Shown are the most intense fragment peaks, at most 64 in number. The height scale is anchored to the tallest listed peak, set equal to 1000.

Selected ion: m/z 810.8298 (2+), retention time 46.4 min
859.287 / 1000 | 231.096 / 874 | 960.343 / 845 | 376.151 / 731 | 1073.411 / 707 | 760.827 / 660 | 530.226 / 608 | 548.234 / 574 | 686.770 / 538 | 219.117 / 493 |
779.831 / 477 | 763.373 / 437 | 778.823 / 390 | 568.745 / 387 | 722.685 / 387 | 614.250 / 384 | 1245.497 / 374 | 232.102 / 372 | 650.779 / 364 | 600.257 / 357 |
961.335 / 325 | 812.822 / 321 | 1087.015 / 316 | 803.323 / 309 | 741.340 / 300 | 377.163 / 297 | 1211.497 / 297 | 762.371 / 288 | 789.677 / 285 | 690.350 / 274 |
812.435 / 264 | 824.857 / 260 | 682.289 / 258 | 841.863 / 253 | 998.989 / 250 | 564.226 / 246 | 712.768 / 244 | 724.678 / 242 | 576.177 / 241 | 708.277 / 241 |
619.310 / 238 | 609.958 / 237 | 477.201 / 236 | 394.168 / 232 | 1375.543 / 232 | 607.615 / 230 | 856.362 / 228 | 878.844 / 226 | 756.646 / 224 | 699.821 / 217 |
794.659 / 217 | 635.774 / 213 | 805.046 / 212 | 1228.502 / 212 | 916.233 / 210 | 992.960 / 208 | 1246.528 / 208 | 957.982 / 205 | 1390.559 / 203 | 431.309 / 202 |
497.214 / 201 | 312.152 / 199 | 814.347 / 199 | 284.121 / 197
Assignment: M[+15.9949]VETALTPDAC[+57.0215]YPD + a sodium ion in place of a proton (+21.982 Da) (site open) (fairly high, 90%)
Source protein: Immunoglobulin J chain (JCHAIN, P01591)
Position in protein: 146-159
Species: Homo sapiens
Peaks accounted for: a2 at 219.117; y2 at 231.096; b3-CH4SO at 312.152; b3 at 376.151; y3 at 394.168; b4 at 477.201; b5-H2O at 530.226; b5 at 548.234; b7 at 762.371; precursor-CH4SO++ at 778.823; y7 at 859.287; y8 at 960.343; y9 at 1073.411; y11 at 1245.497; b12 at 1390.559

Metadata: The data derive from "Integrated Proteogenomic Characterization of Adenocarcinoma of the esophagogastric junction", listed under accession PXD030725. Organism of origin: Homo sapiens. Conditions of this sample: material: esophagogastric junction tissue. For digestion, trypsin was used. These spectra were measured on autoflex.